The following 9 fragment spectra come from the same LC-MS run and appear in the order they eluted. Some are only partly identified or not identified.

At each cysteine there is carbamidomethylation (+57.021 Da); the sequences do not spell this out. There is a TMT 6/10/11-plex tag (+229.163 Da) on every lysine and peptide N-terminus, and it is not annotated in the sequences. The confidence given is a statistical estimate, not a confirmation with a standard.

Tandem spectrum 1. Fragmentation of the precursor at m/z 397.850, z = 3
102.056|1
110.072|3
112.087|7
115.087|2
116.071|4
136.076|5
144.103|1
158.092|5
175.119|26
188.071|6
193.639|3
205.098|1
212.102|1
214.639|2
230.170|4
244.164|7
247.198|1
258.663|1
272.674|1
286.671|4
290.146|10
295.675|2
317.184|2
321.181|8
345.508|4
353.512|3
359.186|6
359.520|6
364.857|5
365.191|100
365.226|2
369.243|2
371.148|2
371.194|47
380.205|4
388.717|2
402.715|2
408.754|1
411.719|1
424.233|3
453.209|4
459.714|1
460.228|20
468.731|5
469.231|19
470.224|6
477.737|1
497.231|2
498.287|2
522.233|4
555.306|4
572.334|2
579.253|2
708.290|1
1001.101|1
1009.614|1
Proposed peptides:
1. REGS[+79.9663]YDR: high, 99%
Modified residues: phosphorylation on S4 | Matched intensity: 58% | Neutral mass: 1190.528 Da | Stretches of unproven order: E2-G3
Fragment ions:
102.056	imm. E
112.087	imm. R-NH3
136.076	imm. Y
158.092	y1-NH3
175.119	y1
193.639	b1 2+
230.170	intact tag
286.671	b3 2+
290.146	y2
321.181	b4-H3PO4 2+
365.191	prec-H3PO4 3+
402.715	b5-H3PO4 2+
453.209	y3
460.228	b6-H3PO4 2+
498.287	b2-NH3
522.233	y4-H3PO4
555.306	b3-NH3
572.334	b3
579.253	y5-H3PO4
708.290	y6-H3PO4

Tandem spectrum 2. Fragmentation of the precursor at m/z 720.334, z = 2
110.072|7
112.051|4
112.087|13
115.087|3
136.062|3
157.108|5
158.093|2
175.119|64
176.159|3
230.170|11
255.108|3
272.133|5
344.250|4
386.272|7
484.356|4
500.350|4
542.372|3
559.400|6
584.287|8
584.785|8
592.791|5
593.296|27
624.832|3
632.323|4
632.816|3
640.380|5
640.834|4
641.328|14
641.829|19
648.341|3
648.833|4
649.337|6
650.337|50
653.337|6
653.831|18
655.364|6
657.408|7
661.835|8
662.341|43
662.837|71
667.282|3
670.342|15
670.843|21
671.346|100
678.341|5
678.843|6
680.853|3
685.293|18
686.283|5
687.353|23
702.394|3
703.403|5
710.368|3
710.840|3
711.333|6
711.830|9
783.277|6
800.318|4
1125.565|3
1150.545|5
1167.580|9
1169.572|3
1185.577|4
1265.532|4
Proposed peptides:
1. RRDS[+79.9663]YYDR: high, 99%
Modified residues: phosphorylation on S4 | Matched intensity: 40% | Neutral mass: 1438.653 Da | Stretches of unproven order: S4-Y6
Fragment ions:
112.087	imm. R-NH3
157.108	y1-H2O
158.093	y1-NH3
175.119	y1
230.170	intact tag
272.133	y2-H2O
386.272	b1
542.372	b2
584.287	b7-H3PO4 2+
584.785	b7-H3PO4 2+ 13C
640.380	b3-NH3
657.408	b3
671.346	prec-H3PO4 2+
685.293	y5-H3PO4
711.333	prec-H2O 2+
711.830	prec-NH3 2+
783.277	y5
800.318	y6-H3PO4
1150.545	b6
1167.580	b7-H3PO4
1265.532	b7

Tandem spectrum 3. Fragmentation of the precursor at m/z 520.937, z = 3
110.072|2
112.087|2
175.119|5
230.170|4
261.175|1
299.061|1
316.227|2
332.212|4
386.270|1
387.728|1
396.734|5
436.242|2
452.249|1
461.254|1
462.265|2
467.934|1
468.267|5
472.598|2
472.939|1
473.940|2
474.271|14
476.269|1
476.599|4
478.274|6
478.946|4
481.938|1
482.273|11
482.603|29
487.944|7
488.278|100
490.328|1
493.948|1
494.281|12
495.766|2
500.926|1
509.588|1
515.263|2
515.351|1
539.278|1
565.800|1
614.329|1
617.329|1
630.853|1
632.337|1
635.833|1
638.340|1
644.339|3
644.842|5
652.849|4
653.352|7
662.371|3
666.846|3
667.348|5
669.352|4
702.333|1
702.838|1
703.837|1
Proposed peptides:
1. RSS[+79.9663]EEMKR: low, 55%
2. RS[+79.9663]SEEMKR: low, 40%
Neutral mass: 1559.789 Da
Fragment ions under the best match:
112.087	imm. R-NH3
175.119	y1
230.170	intact tag
332.212	y3 2+
386.270	b1
387.728	y4-H2O 2+
396.734	y4 2+
452.249	y5-H2O 2+
461.254	y5 2+
488.278	prec-H3PO4 3+
495.766	y6-H3PO4 2+
515.263	prec-NH3 3+
515.351	y2-NH3
539.278	y7-H3PO4 2+

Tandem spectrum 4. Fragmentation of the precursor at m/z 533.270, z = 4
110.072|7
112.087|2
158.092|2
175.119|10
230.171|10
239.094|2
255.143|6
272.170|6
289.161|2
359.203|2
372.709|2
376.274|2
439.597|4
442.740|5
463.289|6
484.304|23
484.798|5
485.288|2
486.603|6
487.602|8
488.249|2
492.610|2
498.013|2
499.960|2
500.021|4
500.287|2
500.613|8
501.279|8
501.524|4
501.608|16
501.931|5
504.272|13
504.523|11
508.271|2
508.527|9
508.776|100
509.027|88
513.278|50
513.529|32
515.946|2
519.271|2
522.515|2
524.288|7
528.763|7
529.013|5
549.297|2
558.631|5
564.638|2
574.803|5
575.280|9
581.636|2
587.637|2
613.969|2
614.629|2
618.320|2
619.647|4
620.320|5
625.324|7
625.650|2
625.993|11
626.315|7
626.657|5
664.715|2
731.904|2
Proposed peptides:
1. RPSSS[+79.9663]ASTKDSESPR: very low, 30%
2. RPSS[+79.9663]SASTKDSESPR: very low, 25%
3. RPSSSAS[+79.9663]TKDSESPR: very low, 20%
4. RPS[+79.9663]SSASTKDSESPR: very low, 20%
Neutral mass: 2129.051 Da
Fragment ions under the best match:
112.087	imm. R-NH3
158.092	y1-NH3
175.119	y1
230.171	intact tag
255.143	y2-NH3
272.170	y2
359.203	y3
442.740	b7-H3PO4 2+
488.249	y4
508.776	prec-H3PO4 4+
509.027	prec-H3PO4 4+ 13C
519.271	b10 3+
524.288	y7 2+
528.763	prec-H2O 4+
529.013	prec-NH3 4+
574.803	y8 2+
575.280	y5
618.320	y9 2+

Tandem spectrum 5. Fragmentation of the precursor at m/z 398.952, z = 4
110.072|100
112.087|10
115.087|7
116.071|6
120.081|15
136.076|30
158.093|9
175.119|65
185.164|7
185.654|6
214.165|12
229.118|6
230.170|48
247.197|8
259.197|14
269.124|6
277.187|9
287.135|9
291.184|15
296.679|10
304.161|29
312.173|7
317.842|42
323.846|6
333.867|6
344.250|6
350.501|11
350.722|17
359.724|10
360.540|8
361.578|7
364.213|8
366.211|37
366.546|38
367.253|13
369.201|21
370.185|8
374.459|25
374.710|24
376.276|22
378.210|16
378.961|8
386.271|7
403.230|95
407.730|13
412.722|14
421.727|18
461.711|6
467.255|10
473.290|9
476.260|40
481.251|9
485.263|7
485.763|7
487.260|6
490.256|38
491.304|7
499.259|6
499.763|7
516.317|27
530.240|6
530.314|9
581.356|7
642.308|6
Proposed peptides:
1. RHS[+79.9663]YSHIVER: fairly high, 90%
2. RHSYS[+79.9663]HIVER: very low, 5%
Modified residues: phosphorylation on S3 | Matched intensity: 52% | Neutral mass: 1591.779 Da | Stretches of unproven order: H2-H6
Fragment ions under the best match:
110.072	imm. H
112.087	imm. R-NH3
136.076	imm. Y
158.093	y1-NH3
175.119	y1
229.118	internal VE
230.170	intact tag
287.135	y2-NH3
296.679	b3-H3PO4 2+
304.161	y2
374.459	prec-H3PO4 4+
374.710	prec-H3PO4 4+ 13C
378.210	b4-H3PO4 2+
386.271	b1
403.230	y3
421.727	b5-H3PO4 2+
461.711	b5-H2O 2+
490.256	b6-H3PO4 2+
516.317	y4
530.240	b6-H2O 2+

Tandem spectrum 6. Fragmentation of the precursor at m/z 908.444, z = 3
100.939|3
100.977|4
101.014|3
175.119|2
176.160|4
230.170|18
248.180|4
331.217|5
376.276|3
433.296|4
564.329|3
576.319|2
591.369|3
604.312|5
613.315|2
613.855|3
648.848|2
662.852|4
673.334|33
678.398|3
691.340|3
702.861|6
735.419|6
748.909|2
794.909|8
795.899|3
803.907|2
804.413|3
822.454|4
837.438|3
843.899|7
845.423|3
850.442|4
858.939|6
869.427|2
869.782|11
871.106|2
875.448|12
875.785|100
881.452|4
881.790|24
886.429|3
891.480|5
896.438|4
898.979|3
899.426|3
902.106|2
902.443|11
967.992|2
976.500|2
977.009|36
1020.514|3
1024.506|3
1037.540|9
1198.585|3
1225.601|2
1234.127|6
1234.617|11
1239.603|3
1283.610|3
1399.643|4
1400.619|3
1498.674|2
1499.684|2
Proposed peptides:
1. TGSES[+79.9663]PKVCSDQSSGSGTGK: high, 99%
Modified residues: phosphorylation on S5 | Matched intensity: 66% | Neutral mass: 2722.310 Da | Stretches of unproven order: G2-E4, P6-K7, S10-D11, Q12-S13, G17-T18
Fragment ions:
230.170	intact tag
331.217	b1
376.276	y1
433.296	y2
564.329	b7-H3PO4 2+
576.319	a4
591.369	y4
604.312	b4
613.315	b7 2+
613.855	b8-H3PO4 2+
662.852	b8 2+
673.334	b5-H3PO4
678.398	y5
735.419	y6
794.909	b11-H3PO4 2+
822.454	y7
843.899	b11 2+
858.939	b12-H3PO4 2+
875.785	prec-H3PO4 3+
891.480	y8-H2O
899.426	b12-NH3 2+
902.443	prec-H2O 3+
967.992	y15-H2O 2+
977.009	y15 2+
1020.514	y9-NH3
1037.540	y9
1239.603	y11
1399.643	y12

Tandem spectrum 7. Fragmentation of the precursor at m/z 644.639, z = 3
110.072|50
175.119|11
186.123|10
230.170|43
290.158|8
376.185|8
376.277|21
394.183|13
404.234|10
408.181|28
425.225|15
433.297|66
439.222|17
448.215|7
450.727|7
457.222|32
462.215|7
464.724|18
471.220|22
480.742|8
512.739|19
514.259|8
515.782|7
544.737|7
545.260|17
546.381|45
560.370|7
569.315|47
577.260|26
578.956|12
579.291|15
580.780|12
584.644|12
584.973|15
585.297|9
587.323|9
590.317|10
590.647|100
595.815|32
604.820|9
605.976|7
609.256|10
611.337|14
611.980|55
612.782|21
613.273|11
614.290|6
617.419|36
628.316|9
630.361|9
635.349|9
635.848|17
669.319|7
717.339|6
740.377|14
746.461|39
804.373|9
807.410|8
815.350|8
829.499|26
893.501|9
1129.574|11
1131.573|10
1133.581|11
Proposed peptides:
1. SSPS[+79.9663]M[+15.9949]SHM[+15.9949]EALGK: low, 60%
2. SSPSM[+15.9949]S[+79.9663]HM[+15.9949]EALGK: very low, 25%
3. SS[+79.9663]PSM[+15.9949]SHM[+15.9949]EALGK: very low, 10%
Neutral mass: 1930.895 Da
Fragment ions under the best match:
110.072	imm. H
230.170	intact tag
376.277	y1
404.234	b2
433.297	y2
471.220	b7-H3PO4 2+
515.782	y7 2+
544.737	b8-H3PO4 2+
546.381	y3
609.256	b9-H3PO4 2+
611.980	prec-H3PO4 3+
617.419	y4
717.339	b5-H3PO4
746.461	y5
804.373	b6-H3PO4
829.499	y6-CH4SO
893.501	y6

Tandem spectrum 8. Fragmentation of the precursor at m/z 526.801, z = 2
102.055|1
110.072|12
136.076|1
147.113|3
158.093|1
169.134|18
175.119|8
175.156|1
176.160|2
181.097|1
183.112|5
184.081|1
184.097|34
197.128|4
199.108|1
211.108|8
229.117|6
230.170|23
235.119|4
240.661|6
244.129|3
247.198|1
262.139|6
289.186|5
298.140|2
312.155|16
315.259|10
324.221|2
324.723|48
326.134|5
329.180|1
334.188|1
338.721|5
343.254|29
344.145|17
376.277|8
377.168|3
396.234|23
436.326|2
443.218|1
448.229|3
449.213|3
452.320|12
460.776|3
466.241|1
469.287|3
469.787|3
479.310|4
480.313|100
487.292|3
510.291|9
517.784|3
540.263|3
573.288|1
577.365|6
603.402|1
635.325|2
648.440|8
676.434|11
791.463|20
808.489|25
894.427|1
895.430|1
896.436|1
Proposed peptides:
1. TFVVDSR: fairly high, 90%
Modified residues: only the fixed ones | Matched intensity: 12% | Neutral mass: 1051.587 Da | Stretches of unproven order: T1-V3
Fragment ions:
158.093	y1-NH3
175.119	y1
230.170	intact tag
577.365	b3
676.434	b4
791.463	b5

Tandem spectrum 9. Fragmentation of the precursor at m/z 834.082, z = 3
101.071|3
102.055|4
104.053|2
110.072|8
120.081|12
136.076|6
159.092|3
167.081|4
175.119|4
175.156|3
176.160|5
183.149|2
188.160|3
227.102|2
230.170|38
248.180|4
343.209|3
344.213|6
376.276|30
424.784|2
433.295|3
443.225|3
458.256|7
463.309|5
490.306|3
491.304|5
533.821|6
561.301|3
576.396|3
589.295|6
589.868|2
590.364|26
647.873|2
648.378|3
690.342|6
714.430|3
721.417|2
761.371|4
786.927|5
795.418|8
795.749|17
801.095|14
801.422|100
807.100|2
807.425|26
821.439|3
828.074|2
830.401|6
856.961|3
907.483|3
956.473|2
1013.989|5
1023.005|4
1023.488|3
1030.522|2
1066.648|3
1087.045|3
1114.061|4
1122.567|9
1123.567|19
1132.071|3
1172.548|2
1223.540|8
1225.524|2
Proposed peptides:
1. NNMTAS[+79.9663]MFDLSMKDK: high, 99%
Modified residues: phosphorylation on S6 | Matched intensity: 61% | Neutral mass: 2499.224 Da | Stretches of unproven order: none
Fragment ions:
104.053	imm. M
120.081	imm. F
230.170	intact tag
344.213	b1
376.276	y1
424.784	y3 2+
458.256	b2
490.306	y4 2+
491.304	y2
533.821	y5 2+
561.301	a3
589.295	b3
590.364	y6 2+
647.873	y7 2+
648.378	y7 2+ 13C
690.342	b4
721.417	y8 2+
761.371	b5
786.927	y9 2+
801.422	prec-H3PO4 3+
821.439	y10-H3PO4 2+
828.074	prec-H2O 3+
830.401	b6-H3PO4
856.961	y11-H3PO4 2+
907.483	y12-H3PO4 2+
956.473	y12 2+
1013.989	b14-H3PO4 2+
1066.648	y5
1223.540	b9-H3PO4

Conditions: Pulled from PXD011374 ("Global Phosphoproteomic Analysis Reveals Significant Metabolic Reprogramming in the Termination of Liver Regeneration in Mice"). Species: Mus musculus. The study maps protein phosphorylation in mouse liver at day 5 after partial hepatectomy, the termination phase of liver regeneration. It compares this with control liver. Samples were TMT-labelled and pooled, fractionated by high-pH reverse-phase chromatography, and phosphopeptides were enriched before LC-MS/MS. Liver lysed in 8 M urea, reduced, alkylated and trypsin-digested. Peptides TMT-labelled and pooled, fractionated by high-pH reverse-phase HPLC into 12 fractions, IMAC phosphopeptide enrichment, then LC-MS/MS on a Q Exactive Plus. Sample details: material: liver; extract: phosphopeptides (IMAC enrichment). Digest: trypsin. Instrument: Q Exactive Plus (fragmentation by HCD).